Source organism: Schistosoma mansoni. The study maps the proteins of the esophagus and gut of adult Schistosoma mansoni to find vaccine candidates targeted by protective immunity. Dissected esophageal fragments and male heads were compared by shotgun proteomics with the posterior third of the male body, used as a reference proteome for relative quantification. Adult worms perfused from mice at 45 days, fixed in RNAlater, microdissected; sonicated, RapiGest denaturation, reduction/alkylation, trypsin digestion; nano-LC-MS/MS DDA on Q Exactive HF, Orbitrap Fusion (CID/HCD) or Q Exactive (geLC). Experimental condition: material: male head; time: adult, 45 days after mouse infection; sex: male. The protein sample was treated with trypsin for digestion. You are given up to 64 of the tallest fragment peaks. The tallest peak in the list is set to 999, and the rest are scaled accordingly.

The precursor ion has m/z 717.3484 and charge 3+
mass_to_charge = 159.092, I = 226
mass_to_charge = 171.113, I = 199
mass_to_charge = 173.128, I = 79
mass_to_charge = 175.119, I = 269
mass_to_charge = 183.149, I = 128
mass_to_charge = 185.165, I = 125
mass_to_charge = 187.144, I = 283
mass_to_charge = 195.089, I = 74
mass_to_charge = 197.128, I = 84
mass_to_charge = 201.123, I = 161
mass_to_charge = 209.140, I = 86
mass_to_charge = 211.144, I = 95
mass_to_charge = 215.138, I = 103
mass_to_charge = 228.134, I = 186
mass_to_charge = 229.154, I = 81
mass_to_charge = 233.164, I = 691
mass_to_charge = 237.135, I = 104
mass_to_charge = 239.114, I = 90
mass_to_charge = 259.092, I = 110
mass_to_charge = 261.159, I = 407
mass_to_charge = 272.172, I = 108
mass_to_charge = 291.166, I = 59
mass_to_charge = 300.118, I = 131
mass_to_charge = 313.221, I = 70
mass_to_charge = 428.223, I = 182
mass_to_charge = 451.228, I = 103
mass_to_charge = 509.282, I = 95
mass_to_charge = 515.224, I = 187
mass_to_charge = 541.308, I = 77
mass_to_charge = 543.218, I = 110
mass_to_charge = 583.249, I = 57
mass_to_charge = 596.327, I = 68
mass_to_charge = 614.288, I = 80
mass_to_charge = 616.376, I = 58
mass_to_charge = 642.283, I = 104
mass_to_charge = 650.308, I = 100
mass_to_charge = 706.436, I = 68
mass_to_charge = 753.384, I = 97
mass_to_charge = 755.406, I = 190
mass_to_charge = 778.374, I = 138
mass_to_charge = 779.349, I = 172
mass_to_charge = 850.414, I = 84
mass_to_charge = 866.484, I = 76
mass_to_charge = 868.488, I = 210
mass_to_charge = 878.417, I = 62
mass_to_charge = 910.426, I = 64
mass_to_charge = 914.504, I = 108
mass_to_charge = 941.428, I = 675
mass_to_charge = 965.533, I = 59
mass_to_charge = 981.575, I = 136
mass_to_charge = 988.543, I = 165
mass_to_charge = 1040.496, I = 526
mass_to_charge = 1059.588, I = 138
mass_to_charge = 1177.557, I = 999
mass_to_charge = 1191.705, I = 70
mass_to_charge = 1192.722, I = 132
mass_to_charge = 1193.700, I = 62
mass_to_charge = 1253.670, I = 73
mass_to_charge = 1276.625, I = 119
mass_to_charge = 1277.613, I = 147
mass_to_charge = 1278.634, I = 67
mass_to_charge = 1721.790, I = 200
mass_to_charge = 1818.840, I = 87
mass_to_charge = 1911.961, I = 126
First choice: LFAPSDGWVHVYQC[Carbamidomethyl]AFPR 0.99
Modified residues: carbamidomethylation on C14; Molecular formula: C101H140N26O25S; Theoretical neutral mass: 2149.0204 Da; Matched intensity: 49%; From protein: Tar DNA-binding protein, putative (G4LY23); Protein's organism: Schistosoma mansoni; Observed mass: 2149.023 Da
Fragment annotation: 175.119 -> y1, 272.172 -> y2, 650.308 -> y5, 778.374 -> y6, 941.428 -> y7, 1040.496 -> y8, 1177.557 -> y9, 1276.625 -> y10, 1721.790 -> y14, 1818.840 -> y15, 261.159 -> b2, 233.164 -> a2, 209.140 -> VH-CO internal, 237.135 -> VH internal, 300.118 -> PSD internal, 543.218 -> PSDGW internal, 159.092 -> imm(W)
Probably mixed in: GIGISADQTNPLLIDVLHGSK (3+), giving 171.113 -> b2, 228.134 -> b3, 291.166 -> y3, 428.223 -> y4, 541.308 -> y5, 755.406 -> y7, 868.488 -> y8, 981.575 -> y9, 1191.705 -> y11